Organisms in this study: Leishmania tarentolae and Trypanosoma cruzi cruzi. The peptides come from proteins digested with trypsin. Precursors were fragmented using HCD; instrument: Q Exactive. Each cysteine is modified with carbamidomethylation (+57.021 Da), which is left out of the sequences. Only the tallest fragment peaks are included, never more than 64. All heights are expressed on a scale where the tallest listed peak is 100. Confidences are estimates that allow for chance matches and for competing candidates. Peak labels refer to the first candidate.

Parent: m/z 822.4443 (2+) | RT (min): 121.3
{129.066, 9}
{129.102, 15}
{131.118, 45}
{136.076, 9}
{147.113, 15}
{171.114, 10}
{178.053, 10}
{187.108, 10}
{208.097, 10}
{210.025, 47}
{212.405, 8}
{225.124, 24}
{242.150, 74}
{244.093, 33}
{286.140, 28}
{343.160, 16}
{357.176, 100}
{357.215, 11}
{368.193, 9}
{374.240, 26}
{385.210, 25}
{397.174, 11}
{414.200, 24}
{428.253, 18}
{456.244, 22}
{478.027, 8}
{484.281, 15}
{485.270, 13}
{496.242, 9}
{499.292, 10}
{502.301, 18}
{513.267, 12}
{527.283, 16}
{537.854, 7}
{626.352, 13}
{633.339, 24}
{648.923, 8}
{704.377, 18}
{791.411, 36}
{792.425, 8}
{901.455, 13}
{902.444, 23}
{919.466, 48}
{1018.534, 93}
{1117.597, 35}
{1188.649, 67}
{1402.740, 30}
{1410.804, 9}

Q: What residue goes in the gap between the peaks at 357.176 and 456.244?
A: Between the peaks lies a gap of 99.068, matching valine (V), for which the residue mass is 99.068.

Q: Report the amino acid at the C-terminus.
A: Residue: lysine (K).

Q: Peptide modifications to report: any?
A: Modifications to report: none.

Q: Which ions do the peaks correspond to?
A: 129.102 y1-H2O, 147.113 y1, 171.114 internal VA, 225.124 b2-NH3, 242.150 b2, 244.093 internal QD, 286.140 internal DVA, 343.160 internal QDV, 357.176 b3, 357.215 y3-NH3, 374.240 y3, 385.210 internal DVAV, 414.200 internal QDVA, 428.253 a4, 456.244 b4, 485.270 y4-NH3, 499.292 a5, 502.301 y4, 527.283 b5, 626.352 b6, 633.339 y5, 704.377 y6, 791.411 y7, 901.455 y8-H2O, 902.444 y8-NH3, 919.466 y8, 1018.534 y9, 1117.597 y10, 1188.649 y11, 1402.740 y13

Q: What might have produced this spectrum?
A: {"LQDVAVVQSAMQNLK": 0.99}

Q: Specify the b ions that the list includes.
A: b2, b3, b4, b5 and b6.

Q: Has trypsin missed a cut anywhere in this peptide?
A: Zero.

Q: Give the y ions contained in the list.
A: y1, y3, y4, y5, y6, y7, y8, y9, y10, y11 and y13.

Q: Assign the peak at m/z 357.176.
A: m/z 357.176 is identified as b3, representing the first 3 residues (LQD), charge 1+.